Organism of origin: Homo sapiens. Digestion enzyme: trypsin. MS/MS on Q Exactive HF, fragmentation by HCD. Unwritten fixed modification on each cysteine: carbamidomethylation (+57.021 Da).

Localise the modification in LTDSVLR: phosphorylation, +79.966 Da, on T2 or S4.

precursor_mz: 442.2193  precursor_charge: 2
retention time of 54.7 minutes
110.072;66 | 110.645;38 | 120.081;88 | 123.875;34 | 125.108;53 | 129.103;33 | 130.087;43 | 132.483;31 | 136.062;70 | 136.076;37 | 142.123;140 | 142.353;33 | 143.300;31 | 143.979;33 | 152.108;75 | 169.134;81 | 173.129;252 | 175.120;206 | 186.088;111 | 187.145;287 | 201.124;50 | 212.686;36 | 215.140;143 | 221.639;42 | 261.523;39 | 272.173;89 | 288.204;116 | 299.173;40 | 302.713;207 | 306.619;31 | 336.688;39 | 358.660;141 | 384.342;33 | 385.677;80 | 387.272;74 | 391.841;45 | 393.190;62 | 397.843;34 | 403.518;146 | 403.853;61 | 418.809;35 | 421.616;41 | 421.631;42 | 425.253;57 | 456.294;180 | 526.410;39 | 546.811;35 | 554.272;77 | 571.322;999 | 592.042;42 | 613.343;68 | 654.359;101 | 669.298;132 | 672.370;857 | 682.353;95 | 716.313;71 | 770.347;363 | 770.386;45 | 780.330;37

The answer is S4, corresponding to LTDS[+79.9663]VLR. The observation of b2 at 215.140, y4 at 554.272 and y5 at 669.298 is consistent with S4 and inconsistent with T2.

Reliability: confident
Marked peaks: 571.322: y5-H3PO4, 672.370: y6-H3PO4, 770.347: y6, 187.145: a2, 175.120: y1, 456.294: y4-H3PO4, 215.140: b2, 669.298: y5, 288.204: y2, 385.677: y6²⁺, 554.272: y4, 387.272: y3, 336.688: y6-H3PO4²⁺